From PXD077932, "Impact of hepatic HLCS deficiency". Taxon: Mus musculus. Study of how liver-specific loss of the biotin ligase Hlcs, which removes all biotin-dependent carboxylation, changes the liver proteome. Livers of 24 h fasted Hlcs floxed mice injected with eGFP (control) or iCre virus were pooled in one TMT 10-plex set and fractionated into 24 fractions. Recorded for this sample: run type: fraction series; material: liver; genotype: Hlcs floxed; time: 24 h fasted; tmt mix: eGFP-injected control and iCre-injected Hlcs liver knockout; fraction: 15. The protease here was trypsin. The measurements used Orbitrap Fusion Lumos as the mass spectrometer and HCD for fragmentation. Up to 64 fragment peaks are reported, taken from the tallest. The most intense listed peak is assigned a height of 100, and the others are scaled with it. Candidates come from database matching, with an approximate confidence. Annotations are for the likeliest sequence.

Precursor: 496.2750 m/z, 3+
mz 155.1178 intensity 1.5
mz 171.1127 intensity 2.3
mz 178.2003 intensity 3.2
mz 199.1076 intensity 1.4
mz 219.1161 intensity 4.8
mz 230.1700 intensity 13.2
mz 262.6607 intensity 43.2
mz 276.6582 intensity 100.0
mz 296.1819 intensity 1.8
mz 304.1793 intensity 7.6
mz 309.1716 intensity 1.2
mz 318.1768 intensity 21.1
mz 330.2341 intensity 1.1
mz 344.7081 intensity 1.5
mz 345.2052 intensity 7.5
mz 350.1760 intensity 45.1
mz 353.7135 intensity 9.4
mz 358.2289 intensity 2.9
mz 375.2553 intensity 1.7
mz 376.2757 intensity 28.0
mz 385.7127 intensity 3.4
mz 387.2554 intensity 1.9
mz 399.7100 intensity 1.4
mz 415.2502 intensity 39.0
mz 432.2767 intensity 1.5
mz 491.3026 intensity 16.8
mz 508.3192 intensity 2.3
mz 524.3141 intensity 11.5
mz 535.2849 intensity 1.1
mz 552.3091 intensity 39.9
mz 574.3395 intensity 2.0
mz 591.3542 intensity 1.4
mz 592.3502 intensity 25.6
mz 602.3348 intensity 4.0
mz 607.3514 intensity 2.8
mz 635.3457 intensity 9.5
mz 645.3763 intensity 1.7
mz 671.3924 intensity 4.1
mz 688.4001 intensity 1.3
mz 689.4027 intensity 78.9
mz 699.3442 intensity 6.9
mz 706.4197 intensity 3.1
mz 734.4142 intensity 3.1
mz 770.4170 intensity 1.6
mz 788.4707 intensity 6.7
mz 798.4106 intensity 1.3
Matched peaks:
376.2757: y1 +K[TMT6plex]
491.3026: y2 +D
592.3502: y3 +T
689.4027: y4 +P
345.2052: y4++
788.4707: y5 +V
358.2289: b2 +[TMT6plex]-GA
415.2502: b3 +G
552.3091: b4 +H
276.6582: b4++
699.3442: b5 +M[Oxidation]
350.1760: b5++
798.4106: b6 +V
399.7100: b6++
574.3395: y3-H2O
671.3924: y4-H2O
635.3457: b5-CH4SO
734.4142: b6-CH4SO
330.2341: a2
387.2554: a3
524.3141: a4
770.4170: a6
171.1127: internal PT-CO
199.1076: internal PT
230.1700: tag ion
Top candidate: [TMT6plex]-GAGHM[Oxidation]VPTDK[TMT6plex]
Conf.: 99%
Alternatives: none found
Molecular formula: C58[13C]8H109N15[15N]2O19S
From protein: Lysosomal protective protein (Ctsa, P16675)
Organism: Mus musculus
Observed mass: 1485.803 Da
Order not shown by the fragments: G1-A2